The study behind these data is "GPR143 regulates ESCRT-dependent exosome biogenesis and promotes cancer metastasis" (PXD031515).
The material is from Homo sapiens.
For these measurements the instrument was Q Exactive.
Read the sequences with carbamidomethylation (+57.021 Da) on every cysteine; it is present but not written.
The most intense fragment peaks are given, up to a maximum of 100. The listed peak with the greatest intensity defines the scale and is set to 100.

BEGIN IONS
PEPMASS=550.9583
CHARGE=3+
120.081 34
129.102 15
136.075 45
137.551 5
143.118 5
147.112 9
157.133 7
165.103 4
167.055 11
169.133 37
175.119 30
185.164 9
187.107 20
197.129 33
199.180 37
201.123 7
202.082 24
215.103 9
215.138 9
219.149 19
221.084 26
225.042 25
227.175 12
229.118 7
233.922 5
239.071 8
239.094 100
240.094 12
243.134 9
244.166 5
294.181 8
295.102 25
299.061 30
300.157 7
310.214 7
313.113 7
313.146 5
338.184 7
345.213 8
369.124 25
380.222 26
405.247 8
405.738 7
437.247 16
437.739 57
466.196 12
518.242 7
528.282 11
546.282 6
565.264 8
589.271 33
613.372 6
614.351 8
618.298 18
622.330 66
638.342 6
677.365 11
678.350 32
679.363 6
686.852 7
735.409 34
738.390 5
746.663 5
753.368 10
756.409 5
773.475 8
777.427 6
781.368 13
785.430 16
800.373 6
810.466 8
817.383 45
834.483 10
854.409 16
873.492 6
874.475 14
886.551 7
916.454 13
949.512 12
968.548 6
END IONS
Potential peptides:
1. KCSAAALDVLANVYR, 99%
PTMs: only the fixed ones
Molecular formula: C71H119N21O22S
Precursor error: -1.7 ppm
Residues the ladder does not order: K1-S3, A11-N12
Peak identities:
136.075,immonium Y
175.119,y1
215.103,b4-H2O(2+)
300.157,int. ALD
338.184,y2
437.247,y3
518.242,b5
589.271,b6
622.330,y5
638.342,y12(2+)
735.409,y6
753.368,y14-NH3(2+)
800.373,b8-NH3
817.383,b8
834.483,y7
916.454,b9
949.512,y8